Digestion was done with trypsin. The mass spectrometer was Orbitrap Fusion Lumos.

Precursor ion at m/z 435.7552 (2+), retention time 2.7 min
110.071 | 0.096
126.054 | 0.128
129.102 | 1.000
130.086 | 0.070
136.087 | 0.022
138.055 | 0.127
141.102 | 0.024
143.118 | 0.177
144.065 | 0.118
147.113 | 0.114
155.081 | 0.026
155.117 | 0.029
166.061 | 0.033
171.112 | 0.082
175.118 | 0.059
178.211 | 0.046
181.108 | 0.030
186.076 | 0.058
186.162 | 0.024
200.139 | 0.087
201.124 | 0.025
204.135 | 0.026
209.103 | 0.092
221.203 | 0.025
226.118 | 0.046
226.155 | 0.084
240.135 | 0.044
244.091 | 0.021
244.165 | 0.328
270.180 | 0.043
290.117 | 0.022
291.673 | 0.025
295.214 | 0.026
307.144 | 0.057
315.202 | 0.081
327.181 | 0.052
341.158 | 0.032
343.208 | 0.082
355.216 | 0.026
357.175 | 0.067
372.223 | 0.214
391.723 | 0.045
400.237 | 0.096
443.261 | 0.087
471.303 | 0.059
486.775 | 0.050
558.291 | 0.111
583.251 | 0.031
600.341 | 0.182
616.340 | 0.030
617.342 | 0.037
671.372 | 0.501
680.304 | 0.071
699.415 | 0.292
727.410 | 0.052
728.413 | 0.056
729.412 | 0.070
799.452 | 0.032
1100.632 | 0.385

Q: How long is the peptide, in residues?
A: Its length is 8 residues.

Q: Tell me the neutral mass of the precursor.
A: By the relation M = (m/z − 1.00728) × 2, M is 869.496 Da.

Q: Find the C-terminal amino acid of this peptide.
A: K, that is, lysine.

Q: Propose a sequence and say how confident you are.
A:
- AKLDQAPK [99%]

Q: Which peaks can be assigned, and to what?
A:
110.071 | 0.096 [unknown]
126.054 | 0.128 [unknown]
129.102 | 1.000 [y1-H2O]
130.086 | 0.070 [y1-NH3]
136.087 | 0.022 [unknown]
138.055 | 0.127 [unknown]
141.102 | 0.024 [unknown]
143.118 | 0.177 [unknown]
144.065 | 0.118 [unknown]
147.113 | 0.114 [y1]
155.081 | 0.026 [unknown]
155.117 | 0.029 [unknown]
166.061 | 0.033 [unknown]
171.112 | 0.082 [unknown]
175.118 | 0.059 [unknown]
178.211 | 0.046 [unknown]
181.108 | 0.030 [unknown]
186.076 | 0.058 [unknown]
186.162 | 0.024 [unknown]
200.139 | 0.087 [b2]
201.124 | 0.025 [unknown]
204.135 | 0.026 [unknown]
209.103 | 0.092 [unknown]
221.203 | 0.025 [unknown]
226.118 | 0.046 [unknown]
226.155 | 0.084 [y2-H2O]
240.135 | 0.044 [unknown]
244.091 | 0.021 [unknown]
244.165 | 0.328 [y2]
270.180 | 0.043 [unknown]
290.117 | 0.022 [unknown]
291.673 | 0.025 [unknown]
295.214 | 0.026 [b3-H2O]
307.144 | 0.057 [unknown]
315.202 | 0.081 [y3]
327.181 | 0.052 [y6-H2O++]
341.158 | 0.032 [unknown]
343.208 | 0.082 [unknown]
355.216 | 0.026 [unknown]
357.175 | 0.067 [LDQ internal]
372.223 | 0.214 [unknown]
391.723 | 0.045 [y7-NH3++]
400.237 | 0.096 [y7++]
443.261 | 0.087 [y4]
471.303 | 0.059 [unknown]
486.775 | 0.050 [unknown]
558.291 | 0.111 [y5]
583.251 | 0.031 [unknown]
600.341 | 0.182 [unknown]
616.340 | 0.030 [unknown]
617.342 | 0.037 [unknown]
671.372 | 0.501 [y6]
680.304 | 0.071 [unknown]
699.415 | 0.292 [unknown]
727.410 | 0.052 [unknown]
728.413 | 0.056 [unknown]
729.412 | 0.070 [unknown]
799.452 | 0.032 [unknown]
1100.632 | 0.385 [unknown]
Further peaks fit a co-eluting peptide: AVVEKPAR, charge 2, m/z 435.26; its peaks: b2 171.112, y1 175.118, b3 270.180, y3 343.208, y4 471.303, y5 600.341, y6 699.415